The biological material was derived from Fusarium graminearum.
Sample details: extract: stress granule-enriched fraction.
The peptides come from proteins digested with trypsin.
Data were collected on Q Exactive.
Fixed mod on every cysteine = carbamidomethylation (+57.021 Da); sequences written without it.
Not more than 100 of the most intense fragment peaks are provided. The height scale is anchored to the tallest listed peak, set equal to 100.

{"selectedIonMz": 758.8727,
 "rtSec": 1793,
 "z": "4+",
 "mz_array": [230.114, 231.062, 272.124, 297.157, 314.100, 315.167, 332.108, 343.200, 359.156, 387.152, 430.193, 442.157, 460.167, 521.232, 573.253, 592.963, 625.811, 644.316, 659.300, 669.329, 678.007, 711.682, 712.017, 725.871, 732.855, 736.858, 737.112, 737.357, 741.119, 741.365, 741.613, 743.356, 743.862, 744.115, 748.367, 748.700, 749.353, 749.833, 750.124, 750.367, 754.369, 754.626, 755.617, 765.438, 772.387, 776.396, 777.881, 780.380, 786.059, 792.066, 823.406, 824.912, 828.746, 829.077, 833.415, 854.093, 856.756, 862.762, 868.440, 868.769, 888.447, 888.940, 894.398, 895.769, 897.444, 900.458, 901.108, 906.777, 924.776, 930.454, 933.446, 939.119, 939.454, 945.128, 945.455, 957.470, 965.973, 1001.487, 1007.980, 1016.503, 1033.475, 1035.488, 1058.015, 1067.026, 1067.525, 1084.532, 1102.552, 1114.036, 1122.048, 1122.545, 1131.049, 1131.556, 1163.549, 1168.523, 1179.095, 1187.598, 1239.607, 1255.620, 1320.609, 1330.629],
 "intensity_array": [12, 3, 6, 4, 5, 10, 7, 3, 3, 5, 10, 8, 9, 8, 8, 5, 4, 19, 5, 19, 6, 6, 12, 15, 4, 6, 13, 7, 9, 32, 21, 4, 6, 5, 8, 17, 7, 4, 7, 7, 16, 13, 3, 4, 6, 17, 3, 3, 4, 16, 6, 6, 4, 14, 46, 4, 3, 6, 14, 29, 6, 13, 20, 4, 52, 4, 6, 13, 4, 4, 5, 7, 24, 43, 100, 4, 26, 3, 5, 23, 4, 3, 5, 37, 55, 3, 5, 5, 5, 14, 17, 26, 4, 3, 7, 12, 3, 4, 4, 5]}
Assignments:
* 230.114 = internal TQ
* 231.062 = internal DD
* 297.157 = b3-H2O
* 314.100 = internal DDT-H2O
* 315.167 = b3
* 332.108 = internal DDT
* 343.200 = internal TQL
* 359.156 = internal KDD
* 430.193 = b4
* 460.167 = internal DDTQ
* 521.232 = y5
* 625.811 = y11 2+
* 644.316 = y17 3+
* 659.300 = b6
* 669.329 = y12 2+
* 678.007 = y18 3+
* 711.682 = y19 3+
* 712.017 = y19 3+ isotope
* 725.871 = y13 2+
* 741.119 = y26 4+
* 741.365 = b13 2+
* 754.369 = y20 3+
* 754.626 = precursor-NH3 4+
* 772.387 = b7
* 776.396 = y14 2+
* 792.066 = y21 3+
* 824.912 = y15-NH3 2+
* 833.415 = y15 2+
* 868.440 = y23 3+
* 868.769 = y23 3+ isotope
* 888.447 = y16-H2O 2+
* 888.940 = y16-NH3 2+
* 894.398 = y8
* 897.444 = y16 2+
* 900.458 = b8
* 906.777 = y24 3+
* 933.446 = b17-H2O 2+
* 945.128 = y25 3+
* 945.455 = y25 3+ isotope
* 957.470 = y17-NH3 2+
* 965.973 = y17 2+
* 1001.487 = b9
* 1007.980 = y18-NH3 2+
* 1016.503 = y18 2+
* 1033.475 = y9-NH3
* 1058.015 = y19-H2O 2+
* 1067.026 = y19 2+
* 1067.525 = y19 2+ isotope
* 1084.532 = b10-H2O
* 1102.552 = b10
* 1122.048 = y20-H2O 2+
* 1122.545 = y20-NH3 2+
* 1131.049 = y20 2+
* 1131.556 = y10-H2O
* 1179.095 = y21-NH3 2+
* 1187.598 = y21 2+
* 1239.607 = b11
* 1320.609 = y12-NH3
Suggested sequence: AKDDTQLQTTHQNTISTVRPFESSGDR - very strong
PTMs: none
Bond coverage: 17 of 26
Protein match: Actin-related protein 2/3 complex subunit (FUG_LOCUS145435, A0A2H3FIP8)
Protein's organism: Gibberella zeae
Measured neutral mass: 3031.462 Da